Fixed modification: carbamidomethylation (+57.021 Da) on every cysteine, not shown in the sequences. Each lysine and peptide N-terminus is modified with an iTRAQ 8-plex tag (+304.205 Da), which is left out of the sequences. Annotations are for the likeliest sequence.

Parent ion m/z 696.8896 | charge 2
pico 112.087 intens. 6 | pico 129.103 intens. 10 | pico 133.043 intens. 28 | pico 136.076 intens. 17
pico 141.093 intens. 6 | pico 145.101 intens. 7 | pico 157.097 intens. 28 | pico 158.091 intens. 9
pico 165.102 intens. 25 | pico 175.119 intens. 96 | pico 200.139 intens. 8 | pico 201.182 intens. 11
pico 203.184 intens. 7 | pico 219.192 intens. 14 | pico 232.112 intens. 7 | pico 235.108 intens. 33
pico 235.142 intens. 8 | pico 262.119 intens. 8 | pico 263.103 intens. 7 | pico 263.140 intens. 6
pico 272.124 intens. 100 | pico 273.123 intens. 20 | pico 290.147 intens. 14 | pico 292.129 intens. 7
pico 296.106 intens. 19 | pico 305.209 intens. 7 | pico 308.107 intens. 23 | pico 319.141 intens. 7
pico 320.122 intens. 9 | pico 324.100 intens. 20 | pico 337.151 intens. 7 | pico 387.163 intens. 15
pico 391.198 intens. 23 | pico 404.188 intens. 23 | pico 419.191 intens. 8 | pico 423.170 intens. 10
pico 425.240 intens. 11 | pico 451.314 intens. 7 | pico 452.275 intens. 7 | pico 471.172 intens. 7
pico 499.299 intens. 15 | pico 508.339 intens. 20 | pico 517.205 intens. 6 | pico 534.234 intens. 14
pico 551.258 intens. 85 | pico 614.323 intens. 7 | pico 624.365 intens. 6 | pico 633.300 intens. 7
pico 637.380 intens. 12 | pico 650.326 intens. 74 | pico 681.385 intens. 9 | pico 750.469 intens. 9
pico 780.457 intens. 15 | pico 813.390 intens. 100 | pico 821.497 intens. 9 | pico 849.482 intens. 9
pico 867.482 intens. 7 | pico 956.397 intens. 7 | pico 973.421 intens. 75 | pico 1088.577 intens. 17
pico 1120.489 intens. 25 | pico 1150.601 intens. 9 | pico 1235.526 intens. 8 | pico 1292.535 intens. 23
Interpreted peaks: {"y1 +R": 175.119, "y4 +NPI": 499.299, "y5 +D": 614.323, "b1 +F": 452.275, "y1-NH3": 158.091, "b7-NH3": 1088.577, "Imm-R-NH3": 112.087}
Proposed sequence: FVLDDNPIR
Probability correct: 65%

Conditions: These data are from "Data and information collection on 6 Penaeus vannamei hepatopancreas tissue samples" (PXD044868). Biological source: Penaeus vannamei. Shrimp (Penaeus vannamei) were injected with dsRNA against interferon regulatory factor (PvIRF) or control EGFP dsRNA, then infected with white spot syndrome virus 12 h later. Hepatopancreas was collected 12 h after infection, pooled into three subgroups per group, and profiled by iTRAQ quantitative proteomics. Recorded for this sample: material: hepatopancreas; treatment: white spot syndrome virus infection; time: 12 h post infection. Enzyme used for proteolysis: trypsin. The data come from Q Exactive HF.